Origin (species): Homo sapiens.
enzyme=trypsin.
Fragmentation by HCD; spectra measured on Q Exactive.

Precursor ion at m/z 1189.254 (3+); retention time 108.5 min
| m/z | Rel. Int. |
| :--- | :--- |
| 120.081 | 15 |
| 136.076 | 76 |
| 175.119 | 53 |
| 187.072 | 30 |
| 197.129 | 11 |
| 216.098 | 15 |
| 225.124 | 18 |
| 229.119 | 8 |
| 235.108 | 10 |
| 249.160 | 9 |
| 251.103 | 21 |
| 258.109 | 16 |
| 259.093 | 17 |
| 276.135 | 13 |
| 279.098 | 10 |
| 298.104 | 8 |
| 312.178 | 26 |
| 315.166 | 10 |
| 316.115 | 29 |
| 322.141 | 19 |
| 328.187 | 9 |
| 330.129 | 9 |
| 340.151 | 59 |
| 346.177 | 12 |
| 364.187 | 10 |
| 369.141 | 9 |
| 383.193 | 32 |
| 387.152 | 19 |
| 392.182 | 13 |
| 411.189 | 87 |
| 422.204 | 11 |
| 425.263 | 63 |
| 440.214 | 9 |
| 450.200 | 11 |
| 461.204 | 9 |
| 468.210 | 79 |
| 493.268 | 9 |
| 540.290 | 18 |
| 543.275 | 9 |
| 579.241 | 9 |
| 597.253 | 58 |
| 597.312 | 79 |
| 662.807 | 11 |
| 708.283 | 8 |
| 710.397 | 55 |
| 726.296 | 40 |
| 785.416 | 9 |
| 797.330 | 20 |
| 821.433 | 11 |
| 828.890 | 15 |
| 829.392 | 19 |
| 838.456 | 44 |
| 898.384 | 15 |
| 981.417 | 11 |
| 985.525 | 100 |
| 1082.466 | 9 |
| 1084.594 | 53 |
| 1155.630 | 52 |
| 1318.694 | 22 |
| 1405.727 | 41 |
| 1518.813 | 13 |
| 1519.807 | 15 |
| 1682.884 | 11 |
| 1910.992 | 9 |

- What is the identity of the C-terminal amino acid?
  R (arginine).

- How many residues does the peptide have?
  The peptide has 31 residues.

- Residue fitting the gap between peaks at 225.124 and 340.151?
  Difference 115.027, in line with aspartate (D) (residue mass 115.027).

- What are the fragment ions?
  y1 (175.12) | y2 (312.18) | y3 (425.26) | y4 (540.29) | y5 (597.31) | y6 (710.40) | y7 (838.46) | y8 (985.53) | y8 2+ (493.27) | y9 (1084.59) | y10 (1155.63) | y11 (1318.69) | y12 (1405.73) | y13 (1518.81) | b2 (225.12) | b3 (340.15) | b4 (411.19) | b5 (468.21) | b6 (597.25) | b7 (726.30) | b8 (797.33) | b9 (898.38) | b15 2+ (828.89) | y7-NH3 (821.43) | b3-H2O (322.14) | b5-H2O (450.20) | b6-H2O (579.24) | b7-H2O (708.28) | b10-H2O (981.42) | b11-H2O (1082.47) | b12-H2O 2+ (662.81) | a2 (197.13) | a4 (383.19) | a5 (440.21) | internal DA (187.07) | internal SQ (216.10) | internal LD (229.12) | internal YA (235.11) | internal SY (251.10) | internal AGE (258.11) | internal EE (259.09) | internal FQ (276.14) | internal DY (279.10) | internal GEE-H2O (298.10) | internal SQV (315.17) | internal GEE (316.12) | internal VLD (328.19) | internal EEA (330.13) | internal YLS-H2O (346.18) | internal YLS (364.19) | internal AGEE (387.15) | internal LDY (392.18) | immonium F (120.08) | immonium Y (136.08) | b15 2+ iso1 (829.39) | y13 iso1 (1519.81)

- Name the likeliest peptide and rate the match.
  [Gln->pyro-Glu]-QLDAGEEATTTK[GG]SQVLDYLSYAVFQLGDLHR - 0.99